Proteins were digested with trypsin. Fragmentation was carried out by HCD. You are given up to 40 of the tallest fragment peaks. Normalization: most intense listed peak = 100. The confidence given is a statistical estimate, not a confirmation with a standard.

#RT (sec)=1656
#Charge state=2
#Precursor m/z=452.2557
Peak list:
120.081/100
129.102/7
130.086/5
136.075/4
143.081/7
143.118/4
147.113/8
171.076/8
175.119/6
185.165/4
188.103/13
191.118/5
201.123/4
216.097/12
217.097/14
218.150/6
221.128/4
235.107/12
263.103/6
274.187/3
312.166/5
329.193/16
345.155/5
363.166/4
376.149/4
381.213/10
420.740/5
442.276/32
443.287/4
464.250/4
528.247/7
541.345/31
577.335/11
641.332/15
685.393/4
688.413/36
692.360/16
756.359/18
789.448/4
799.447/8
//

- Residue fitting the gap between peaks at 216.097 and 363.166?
  Difference 147.069, in line with phenylalanine (F) (residue mass 147.068).

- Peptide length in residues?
  It contains 8 residues.

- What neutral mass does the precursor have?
  Applying (m/z − 1.00728) × 2 yields 902.497 Da.

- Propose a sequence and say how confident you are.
  NTFVIGPR
Match probability: 99%
Competing matches: none

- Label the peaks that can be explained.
  imm. F: 120.081
y1: 175.119
a2: 188.103
b2: 216.097
y3-NH3: 312.166
y3: 329.193
b3-H2O: 345.155
b3: 363.166
y4: 442.276
y5: 541.345
y6: 688.413

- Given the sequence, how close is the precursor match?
  Against the calculated m/z of 452.2560, the error is -0.6 ppm.

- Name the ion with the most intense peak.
  mz=120.081; ion=imm. F; description=the immonium ion of phenylalanine